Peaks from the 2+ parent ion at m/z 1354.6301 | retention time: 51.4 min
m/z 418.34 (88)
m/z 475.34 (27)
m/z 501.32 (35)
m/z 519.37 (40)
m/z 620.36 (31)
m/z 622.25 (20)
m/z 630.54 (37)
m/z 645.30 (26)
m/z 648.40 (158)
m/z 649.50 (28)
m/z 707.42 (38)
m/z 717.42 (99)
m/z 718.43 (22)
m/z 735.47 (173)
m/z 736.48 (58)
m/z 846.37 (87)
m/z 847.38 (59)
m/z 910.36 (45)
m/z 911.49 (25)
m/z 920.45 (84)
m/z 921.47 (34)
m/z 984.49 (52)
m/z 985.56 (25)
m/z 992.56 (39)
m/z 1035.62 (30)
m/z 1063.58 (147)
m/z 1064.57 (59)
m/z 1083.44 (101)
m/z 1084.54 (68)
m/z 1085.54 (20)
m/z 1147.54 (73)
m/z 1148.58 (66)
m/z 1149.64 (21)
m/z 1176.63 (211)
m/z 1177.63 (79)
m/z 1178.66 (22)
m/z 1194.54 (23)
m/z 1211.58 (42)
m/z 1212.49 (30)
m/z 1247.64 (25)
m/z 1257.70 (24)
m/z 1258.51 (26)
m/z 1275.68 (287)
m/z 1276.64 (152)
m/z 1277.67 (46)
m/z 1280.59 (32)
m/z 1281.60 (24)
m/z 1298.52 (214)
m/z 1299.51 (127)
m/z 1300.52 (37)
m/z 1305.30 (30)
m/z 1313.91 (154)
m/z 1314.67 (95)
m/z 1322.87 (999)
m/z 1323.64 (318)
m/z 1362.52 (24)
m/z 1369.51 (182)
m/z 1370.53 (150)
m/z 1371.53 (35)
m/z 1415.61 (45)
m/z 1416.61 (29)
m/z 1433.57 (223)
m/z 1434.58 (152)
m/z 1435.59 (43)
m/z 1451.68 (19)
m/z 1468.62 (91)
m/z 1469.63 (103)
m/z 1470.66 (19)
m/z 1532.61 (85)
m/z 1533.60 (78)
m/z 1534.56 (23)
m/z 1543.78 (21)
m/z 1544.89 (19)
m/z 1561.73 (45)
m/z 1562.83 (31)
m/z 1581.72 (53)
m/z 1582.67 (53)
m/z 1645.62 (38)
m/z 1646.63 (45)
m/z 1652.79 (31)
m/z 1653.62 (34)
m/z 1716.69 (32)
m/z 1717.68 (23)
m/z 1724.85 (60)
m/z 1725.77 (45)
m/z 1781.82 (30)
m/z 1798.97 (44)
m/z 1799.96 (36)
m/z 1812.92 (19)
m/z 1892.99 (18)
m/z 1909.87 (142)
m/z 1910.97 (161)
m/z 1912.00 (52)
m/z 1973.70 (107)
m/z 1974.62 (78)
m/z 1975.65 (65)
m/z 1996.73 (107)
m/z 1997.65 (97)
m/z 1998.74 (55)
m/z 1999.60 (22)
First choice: (itraq8)-LTESPC(cam)ALVASQYGW(diox)SGNM(ox)ER (90%)
Molecular formula: C107[13C]7H178N31[15N]O40S2 | Backbone bonds with an ion: 13 of 20 | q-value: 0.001 | Protein: Endoplasmin (Hsp90b1, Q66HD0) | Precursor neutral mass: 2707.246 Da | Order not shown by the fragments: P5-C6, S11-Q12, W15-S16, G17-R21
Peaks accounted for: b1 (418.34); b2-H2O (501.32); b2 (519.37); a3 (620.36); y5 (622.25); b3 (648.40); b3 isotope (649.50); a4 (707.42); b4-H2O (717.42); b4 (735.47); b4 isotope (736.48); y7-NH3 (910.36); y7-NH3 isotope (911.49); y8 (984.49); y8 isotope (985.56); b6 (992.56); a7 (1035.62); b7 (1063.58); b7 isotope (1064.57); y9 (1147.54); b8 (1176.63); b8 isotope (1177.63); a9 (1247.64); b9-H2O (1257.70); y10-NH3 (1258.51); b9 (1275.68); b9 isotope (1276.64); y11 (1362.52); y12-H2O (1415.61); y12 (1433.57); y12 isotope (1434.58); y13 (1532.61); y13 isotope (1533.60); b12-H2O (1543.78); b12 (1561.73); b12 isotope (1562.83); y15 (1716.69); y15 isotope (1717.68); b13 (1724.85); b13 isotope (1725.77); b14 (1781.82); y17 (1973.70); y17 isotope (1974.62)

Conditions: organism=Rattus rattus. Recorded for this sample: material: INS-1E insulinoma cells; strain: INS-1E. Digestion: trypsin. Setup: LTQ Orbitrap Velos, CID. MS2 resolution: low (0.5 m/z tolerance).